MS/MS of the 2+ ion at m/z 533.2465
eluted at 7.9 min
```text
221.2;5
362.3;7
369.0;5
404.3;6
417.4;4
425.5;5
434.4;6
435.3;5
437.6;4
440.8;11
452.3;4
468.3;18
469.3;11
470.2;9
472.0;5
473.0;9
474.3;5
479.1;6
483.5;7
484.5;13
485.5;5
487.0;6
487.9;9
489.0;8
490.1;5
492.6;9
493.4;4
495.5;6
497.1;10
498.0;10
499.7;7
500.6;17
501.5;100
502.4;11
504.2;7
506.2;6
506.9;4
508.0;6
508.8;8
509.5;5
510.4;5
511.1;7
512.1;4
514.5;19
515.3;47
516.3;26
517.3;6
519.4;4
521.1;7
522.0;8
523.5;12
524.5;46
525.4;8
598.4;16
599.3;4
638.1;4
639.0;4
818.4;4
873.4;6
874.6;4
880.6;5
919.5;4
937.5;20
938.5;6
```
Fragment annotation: 440.8 (y8++), 468.3 (y4), 483.5 (b5), 524.5 (precursor-H2O++), 598.4 (b6), 599.3 (b6 13C), 880.6 (y8), 937.5 (y9), 938.5 (y9 13C)
First choice: KGPAEDM(+15.99)SSK
P(correct): 0.95
Modifications: oxidation on M7; Elemental formula: C42H72N12O18S; Monoisotopic mass: 1064.4808 Da; Error: -2.2 ppm; Intensity explained: 20%; Cleavages seen: 4 of 9; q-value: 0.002; Protein: Cytoskeleton-associated protein 5 (CKAP5, Q14008); Organism: Homo sapiens; Measured neutral mass: 1064.478 Da

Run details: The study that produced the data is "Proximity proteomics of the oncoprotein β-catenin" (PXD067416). Sample: Homo sapiens. Experimental condition: strain: HEK293T; material: cells, streptavidin pull-down of biotinylated proteins; genotype: BioID-CTNNB1 fusion, transient; treatment: biotin; dose: 50 µM biotin; time: 18 h biotin labelling; medium: DMEM with 10% fetal bovine serum. Cleavage enzyme: trypsin. Acquisition: CID on LTQ Orbitrap Velos. MS2 resolution: low (0.5 m/z tolerance).